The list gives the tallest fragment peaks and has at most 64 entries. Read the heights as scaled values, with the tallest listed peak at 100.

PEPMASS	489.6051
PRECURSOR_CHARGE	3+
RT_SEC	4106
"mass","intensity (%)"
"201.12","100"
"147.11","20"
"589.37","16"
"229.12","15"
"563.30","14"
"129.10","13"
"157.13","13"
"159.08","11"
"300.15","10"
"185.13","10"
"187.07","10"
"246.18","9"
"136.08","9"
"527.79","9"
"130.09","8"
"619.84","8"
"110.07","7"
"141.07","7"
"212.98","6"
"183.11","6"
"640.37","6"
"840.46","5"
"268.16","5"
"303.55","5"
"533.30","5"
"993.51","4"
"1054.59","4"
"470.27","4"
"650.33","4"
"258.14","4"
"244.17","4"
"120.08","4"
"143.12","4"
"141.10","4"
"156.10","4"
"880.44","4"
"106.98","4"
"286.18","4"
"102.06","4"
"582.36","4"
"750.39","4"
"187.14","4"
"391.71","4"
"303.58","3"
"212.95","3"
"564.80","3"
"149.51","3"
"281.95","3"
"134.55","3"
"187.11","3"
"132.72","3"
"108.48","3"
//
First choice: DILADVNHPFVVK
Probability correct: 99%
Modifications: none | Calculated mass: 1465.7929 Da | Mass error: +0.4 ppm | Share of listed intensity explained: 67% | Protein's organism: Bos taurus | Measured neutral mass: 1465.793 Da
Fragment matches: 110.07 is imm(H), 120.08 is imm(F), 129.10 is y1-H2O+, 130.09 is y1-NH3+, 147.11 is y1+, 157.13 is internal LA-CO, 159.08 is internal AD-CO, 185.13 is internal LA, 187.07 is internal AD, 201.12 is a2+, 229.12 is b2+, 246.18 is y2+, 300.15 is internal LAD, 470.27 is y8++, 527.79 is y9++, 563.30 is y10++, 589.37 is y5+, 619.84 is y11++, 840.46 is y7+

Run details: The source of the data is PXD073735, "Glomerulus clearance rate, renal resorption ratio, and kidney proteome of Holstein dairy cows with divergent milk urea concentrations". Organism(s): Bos taurus. Recorded for this sample: strain: German Holstein; material: kidney cortex and medulla; medium: total mixed ration, 15% crude protein. The proteins underwent trypsin digestion. The measurements were made on Q Exactive HF.